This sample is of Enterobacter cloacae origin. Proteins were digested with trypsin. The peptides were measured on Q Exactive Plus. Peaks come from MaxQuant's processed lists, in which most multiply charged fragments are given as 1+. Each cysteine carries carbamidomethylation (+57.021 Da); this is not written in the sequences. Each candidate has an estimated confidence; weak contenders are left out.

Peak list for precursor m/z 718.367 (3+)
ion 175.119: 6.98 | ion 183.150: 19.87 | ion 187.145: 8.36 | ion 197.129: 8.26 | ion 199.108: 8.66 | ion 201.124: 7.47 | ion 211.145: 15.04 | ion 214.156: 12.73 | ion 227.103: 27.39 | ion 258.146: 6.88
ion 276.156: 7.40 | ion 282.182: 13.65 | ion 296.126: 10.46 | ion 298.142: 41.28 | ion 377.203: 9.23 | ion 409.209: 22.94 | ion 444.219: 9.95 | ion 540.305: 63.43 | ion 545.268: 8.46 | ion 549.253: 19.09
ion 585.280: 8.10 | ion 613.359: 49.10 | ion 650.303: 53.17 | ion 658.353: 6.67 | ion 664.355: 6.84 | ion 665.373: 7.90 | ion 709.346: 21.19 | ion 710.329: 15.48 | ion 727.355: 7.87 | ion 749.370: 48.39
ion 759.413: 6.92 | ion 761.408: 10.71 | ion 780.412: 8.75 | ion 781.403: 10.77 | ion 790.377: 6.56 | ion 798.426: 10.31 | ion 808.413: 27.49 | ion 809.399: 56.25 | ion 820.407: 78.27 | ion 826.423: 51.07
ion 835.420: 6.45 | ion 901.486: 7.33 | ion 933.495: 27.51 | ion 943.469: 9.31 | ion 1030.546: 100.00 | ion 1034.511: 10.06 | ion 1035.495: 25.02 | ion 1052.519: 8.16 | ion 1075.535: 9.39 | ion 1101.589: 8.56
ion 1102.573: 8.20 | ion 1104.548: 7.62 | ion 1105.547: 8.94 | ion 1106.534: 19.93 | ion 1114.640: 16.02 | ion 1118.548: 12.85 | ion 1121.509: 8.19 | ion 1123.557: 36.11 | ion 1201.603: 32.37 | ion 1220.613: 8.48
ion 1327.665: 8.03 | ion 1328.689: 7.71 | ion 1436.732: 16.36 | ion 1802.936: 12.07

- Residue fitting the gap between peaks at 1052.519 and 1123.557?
  Between the peaks lies a gap of 71.038, matching alanine (A), for which the residue mass is 71.037.

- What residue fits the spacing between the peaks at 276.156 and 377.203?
  The match is threonine (T): gap 101.047, residue mass 101.048.

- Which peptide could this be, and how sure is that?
  QIYQHGVPEAPLAVTGDTEK (confidence 0.99)

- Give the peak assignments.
  183.150 is internal-PL-CO | 197.129 is internal-VP | 199.108 is internal-PE-CO | 201.124 is internal-VT | 211.145 is internal-PL | 214.156 is a2 | 227.103 is internal-PE | 258.146 is y2-H2O | 276.156 is y2 | 282.182 is internal-APL | 298.142 is internal-PEA | 377.203 is y3 | 549.253 is y5 | 650.303 is y6 | 709.346 is b6-H2O | 710.329 is b6-NH3 | 727.355 is b6 | 749.370 is y7 | 798.426 is a7 | 808.413 is b7-H2O | 809.399 is b7-NH3 | 820.407 is y8 | 826.423 is b7 | 933.495 is y9 | 1030.546 is y10 | 1034.511 is b9-H2O | 1035.495 is b9-NH3 | 1052.519 is b9 | 1101.589 is y11 | 1105.547 is b10-H2O | 1106.534 is b10-NH3 | 1123.557 is b10 | 1220.613 is b11

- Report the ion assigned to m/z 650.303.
  m/z 650.303 is due to y6, that is, the last 6 residues (TGDTEK), charge 1+.

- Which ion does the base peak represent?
  m/z 1030.546 is identified as y10, representing the last 10 residues (PLAVTGDTEK), charge 1+.

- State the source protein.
  DNA gyrase subunit B (gyrB, A0A7H8UAZ0), residues 143 to 162.

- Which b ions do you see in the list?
  b6, b7, b9, b10 and b11.